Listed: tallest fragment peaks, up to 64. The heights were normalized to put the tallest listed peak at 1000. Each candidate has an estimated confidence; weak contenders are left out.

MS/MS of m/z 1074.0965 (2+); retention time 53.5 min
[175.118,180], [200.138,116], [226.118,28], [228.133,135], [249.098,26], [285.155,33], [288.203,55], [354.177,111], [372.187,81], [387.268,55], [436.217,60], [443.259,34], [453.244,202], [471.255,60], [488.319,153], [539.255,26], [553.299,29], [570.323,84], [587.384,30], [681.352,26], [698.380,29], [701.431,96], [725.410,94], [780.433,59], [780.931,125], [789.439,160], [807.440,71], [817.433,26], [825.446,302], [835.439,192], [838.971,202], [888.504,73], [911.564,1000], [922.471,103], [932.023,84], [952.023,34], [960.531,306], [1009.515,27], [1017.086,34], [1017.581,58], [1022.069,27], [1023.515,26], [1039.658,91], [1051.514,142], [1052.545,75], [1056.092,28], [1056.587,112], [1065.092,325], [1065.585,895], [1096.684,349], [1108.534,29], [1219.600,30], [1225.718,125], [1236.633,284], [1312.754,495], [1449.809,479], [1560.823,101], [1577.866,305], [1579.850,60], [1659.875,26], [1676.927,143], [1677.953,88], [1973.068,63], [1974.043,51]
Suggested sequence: NIGSVVQHSEGKPLNVTVIR
Match probability: 0.99
PTMs: none | Precursor error: -3.4 ppm | Precursor neutral mass: 2146.178 Da | Order not shown by the fragments: P13-L14
Peaks accounted for:
[175.118,180] y1, [200.138,116] a2, [226.118,28] ?, [228.133,135] b2, [249.098,26] ?, [285.155,33] b3, [288.203,55] y2, [354.177,111] b4-H2O, [372.187,81] b4, [387.268,55] y3, [436.217,60] ?, [443.259,34] a5, [453.244,202] b5-H2O, [471.255,60] b5, [488.319,153] y4, [539.255,26] ?, [553.299,29] b6-NH3, [570.323,84] b6, [587.384,30] y5, [681.352,26] b7-NH3, [698.380,29] b7, [701.431,96] y6, [725.410,94] y13^2, [780.433,59] y14-H2O^2, [780.931,125] y14-NH3^2, [789.439,160] y14^2, [807.440,71] a8, [817.433,26] b8-H2O, [825.446,302] ?, [835.439,192] b8, [838.971,202] y15^2, [888.504,73] y16^2, [911.564,1000] y8, [922.471,103] b9, [932.023,84] y17^2, [952.023,34] y18-NH3^2, [960.531,306] y18^2, [1009.515,27] ?, [1017.086,34] y19^2, [1017.581,58] y19^2 iso1, [1022.069,27] ?, [1023.515,26] a10, [1039.658,91] y9, [1051.514,142] b10, [1052.545,75] ?, [1056.092,28] ?, [1056.587,112] ?, [1065.092,325] prec-H2O^2, [1065.585,895] prec-NH3^2, [1096.684,349] y10, [1108.534,29] b11, [1219.600,30] b12-NH3, [1225.718,125] y11, [1236.633,284] b12, [1312.754,495] y12, [1449.809,479] y13, [1560.823,101] b15, [1577.866,305] y14, [1579.850,60] ?, [1659.875,26] b16, [1676.927,143] y15, [1677.953,88] ?, [1973.068,63] b19, [1974.043,51] ?

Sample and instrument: Taxon: Homo sapiens. Fragmented by HCD.